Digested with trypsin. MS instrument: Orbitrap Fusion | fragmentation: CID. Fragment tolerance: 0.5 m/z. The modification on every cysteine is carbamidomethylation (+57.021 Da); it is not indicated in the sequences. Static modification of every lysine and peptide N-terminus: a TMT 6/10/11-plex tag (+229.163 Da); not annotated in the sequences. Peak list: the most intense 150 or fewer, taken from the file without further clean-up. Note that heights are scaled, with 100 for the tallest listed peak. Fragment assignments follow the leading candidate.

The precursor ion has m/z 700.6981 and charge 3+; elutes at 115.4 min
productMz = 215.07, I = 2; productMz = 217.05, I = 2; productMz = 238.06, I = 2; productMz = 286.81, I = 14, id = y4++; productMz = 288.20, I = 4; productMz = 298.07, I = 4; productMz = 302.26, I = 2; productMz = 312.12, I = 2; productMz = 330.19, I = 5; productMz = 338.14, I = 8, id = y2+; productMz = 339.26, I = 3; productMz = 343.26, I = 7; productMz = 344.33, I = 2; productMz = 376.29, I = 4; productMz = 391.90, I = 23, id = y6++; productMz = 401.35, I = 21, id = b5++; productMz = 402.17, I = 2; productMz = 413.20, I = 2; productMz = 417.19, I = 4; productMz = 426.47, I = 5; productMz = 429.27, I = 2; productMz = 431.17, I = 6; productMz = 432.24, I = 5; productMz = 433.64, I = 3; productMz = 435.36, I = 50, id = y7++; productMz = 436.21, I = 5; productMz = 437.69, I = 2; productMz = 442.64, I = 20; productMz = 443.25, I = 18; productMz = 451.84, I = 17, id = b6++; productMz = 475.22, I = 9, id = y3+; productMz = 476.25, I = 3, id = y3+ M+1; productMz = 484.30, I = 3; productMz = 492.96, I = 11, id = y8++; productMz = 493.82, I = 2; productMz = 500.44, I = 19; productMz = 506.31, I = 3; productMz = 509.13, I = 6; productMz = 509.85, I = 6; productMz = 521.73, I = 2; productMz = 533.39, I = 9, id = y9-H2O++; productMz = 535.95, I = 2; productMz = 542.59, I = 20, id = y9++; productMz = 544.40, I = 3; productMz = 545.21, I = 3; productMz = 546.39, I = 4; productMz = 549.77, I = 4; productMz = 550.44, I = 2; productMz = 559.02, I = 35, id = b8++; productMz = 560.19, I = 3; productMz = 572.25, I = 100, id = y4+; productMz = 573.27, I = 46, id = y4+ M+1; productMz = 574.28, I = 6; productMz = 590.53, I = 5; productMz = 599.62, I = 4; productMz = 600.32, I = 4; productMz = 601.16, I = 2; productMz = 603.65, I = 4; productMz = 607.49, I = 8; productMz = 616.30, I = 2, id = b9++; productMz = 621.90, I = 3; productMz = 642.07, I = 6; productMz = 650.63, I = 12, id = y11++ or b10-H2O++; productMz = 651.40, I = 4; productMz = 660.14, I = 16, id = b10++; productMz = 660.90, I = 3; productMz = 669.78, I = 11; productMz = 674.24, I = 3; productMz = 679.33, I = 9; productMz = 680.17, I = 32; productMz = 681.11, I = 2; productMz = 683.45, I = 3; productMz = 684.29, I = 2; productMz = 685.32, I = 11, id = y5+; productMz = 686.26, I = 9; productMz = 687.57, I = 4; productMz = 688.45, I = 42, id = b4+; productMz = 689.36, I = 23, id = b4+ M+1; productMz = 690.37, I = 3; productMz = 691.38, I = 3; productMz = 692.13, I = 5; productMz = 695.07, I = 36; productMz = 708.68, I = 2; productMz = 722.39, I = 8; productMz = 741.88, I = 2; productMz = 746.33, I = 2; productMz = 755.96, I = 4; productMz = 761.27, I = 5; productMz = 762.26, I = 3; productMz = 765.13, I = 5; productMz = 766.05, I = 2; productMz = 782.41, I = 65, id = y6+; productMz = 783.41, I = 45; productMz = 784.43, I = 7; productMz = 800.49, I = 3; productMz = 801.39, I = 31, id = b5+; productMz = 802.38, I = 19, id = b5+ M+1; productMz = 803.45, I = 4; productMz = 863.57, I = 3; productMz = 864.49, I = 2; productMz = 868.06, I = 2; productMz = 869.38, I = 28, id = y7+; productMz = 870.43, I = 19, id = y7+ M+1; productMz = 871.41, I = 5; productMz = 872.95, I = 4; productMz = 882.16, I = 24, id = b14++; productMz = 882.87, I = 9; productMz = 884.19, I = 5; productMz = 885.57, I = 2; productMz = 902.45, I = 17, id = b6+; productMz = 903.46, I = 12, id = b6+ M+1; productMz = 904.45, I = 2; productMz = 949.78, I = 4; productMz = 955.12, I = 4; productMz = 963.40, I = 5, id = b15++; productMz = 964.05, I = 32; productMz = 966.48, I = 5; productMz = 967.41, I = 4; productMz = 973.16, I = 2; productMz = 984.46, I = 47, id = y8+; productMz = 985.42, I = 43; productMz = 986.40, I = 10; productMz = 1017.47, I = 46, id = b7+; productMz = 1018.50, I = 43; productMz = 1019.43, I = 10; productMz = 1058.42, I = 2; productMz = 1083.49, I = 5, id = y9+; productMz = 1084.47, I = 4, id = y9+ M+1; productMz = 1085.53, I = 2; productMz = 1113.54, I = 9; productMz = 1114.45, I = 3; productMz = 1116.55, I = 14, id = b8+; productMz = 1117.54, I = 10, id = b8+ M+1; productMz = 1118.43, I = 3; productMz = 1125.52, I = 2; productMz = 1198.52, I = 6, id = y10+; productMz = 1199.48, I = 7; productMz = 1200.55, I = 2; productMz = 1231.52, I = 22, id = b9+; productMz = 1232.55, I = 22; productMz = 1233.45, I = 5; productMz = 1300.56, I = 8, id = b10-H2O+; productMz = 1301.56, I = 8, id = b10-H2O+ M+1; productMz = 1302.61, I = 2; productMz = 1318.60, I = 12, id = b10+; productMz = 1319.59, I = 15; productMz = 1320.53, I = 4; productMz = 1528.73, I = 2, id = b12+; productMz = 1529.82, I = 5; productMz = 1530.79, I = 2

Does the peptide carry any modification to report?
No reportable modification.

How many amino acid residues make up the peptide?
16 residues.

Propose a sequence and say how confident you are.
ISEELTDVDSPLPHYR
Estimated probability: 0.99

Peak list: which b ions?
b4, b5, b6, b7, b8, b9, b10, b12, b14 and b15.

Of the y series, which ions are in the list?
y2, y3, y4, y5, y6, y7, y8, y9 and y10.